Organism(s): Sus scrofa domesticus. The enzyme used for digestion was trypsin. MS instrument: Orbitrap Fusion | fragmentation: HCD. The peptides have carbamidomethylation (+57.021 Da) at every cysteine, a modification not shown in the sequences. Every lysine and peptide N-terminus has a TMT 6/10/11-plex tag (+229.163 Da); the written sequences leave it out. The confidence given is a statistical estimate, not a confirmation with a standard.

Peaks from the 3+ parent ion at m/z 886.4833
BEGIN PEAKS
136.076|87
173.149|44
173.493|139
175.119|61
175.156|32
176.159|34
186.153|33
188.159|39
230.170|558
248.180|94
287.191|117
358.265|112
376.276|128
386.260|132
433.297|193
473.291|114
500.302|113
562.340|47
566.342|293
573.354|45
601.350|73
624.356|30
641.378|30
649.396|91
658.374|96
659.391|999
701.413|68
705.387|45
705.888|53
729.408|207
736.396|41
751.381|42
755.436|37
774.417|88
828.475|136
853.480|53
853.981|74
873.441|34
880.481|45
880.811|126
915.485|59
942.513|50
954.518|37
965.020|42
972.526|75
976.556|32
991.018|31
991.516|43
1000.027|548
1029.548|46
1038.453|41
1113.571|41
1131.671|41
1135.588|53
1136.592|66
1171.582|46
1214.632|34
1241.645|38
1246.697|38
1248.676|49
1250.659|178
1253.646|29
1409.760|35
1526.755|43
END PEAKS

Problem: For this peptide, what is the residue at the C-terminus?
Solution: That is lysine (K).

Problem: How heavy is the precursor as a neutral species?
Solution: 2656.428 Da; that is (m/z − 1.00728) times 3.

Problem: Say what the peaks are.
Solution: y1 +K 376.276, y2 +G 433.297, y3 +E 562.340, y4 +P 659.391, y5 +D 774.417, y6 +K 1131.671, y6++ 566.342, y7 +D 1246.697, y8 +Y 1409.760, y8++ 705.387, y12++ 915.485, y13++ +V 965.020, y17++ 1136.592, b1 +G 287.191, b2 +V 386.260, b3 +N 500.302, b4 +T 601.350, b5 +G 658.374, b6 +A 729.408, b7 +V 828.475, b9 +GS 972.526, b10 +Y 1135.588, b11 +I 1248.676, b13 +YD 1526.755, b14++ +K 942.513, b15++ +D 1000.027, y4-H2O 641.378, b9-H2O 954.518, b15-H2O++ 991.018, b15-NH3++ 991.516, a2 358.265, a4 573.354, a6 701.413, prec-H2O+++ 880.481, prec-NH3+++ 880.811, int. DK 473.291, int. YDKD 751.381, Imm-Y 136.076, tag ion 230.170, y8++ isotope 705.888

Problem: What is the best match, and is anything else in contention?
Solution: GVNTGAVGSYIYDKDPEGK
How sure: secure
Also possible: -

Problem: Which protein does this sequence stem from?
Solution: Cysteine rich protein 2 (CRIP2, A0A8D1EN00), residues 354 to 372; number of other genes with the same peptide: 4.

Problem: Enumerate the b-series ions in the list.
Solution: b1, b2, b3, b4, b5, b6, b7, b9, b10, b11, b13, b14 and b15.

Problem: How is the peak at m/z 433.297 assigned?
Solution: m/z 433.297 is identified as y2, representing the last 2 residues (GK), charge 1+.

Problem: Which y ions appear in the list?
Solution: y1, y2, y3, y4, y5, y6, y7, y8, y12, y13 and y17.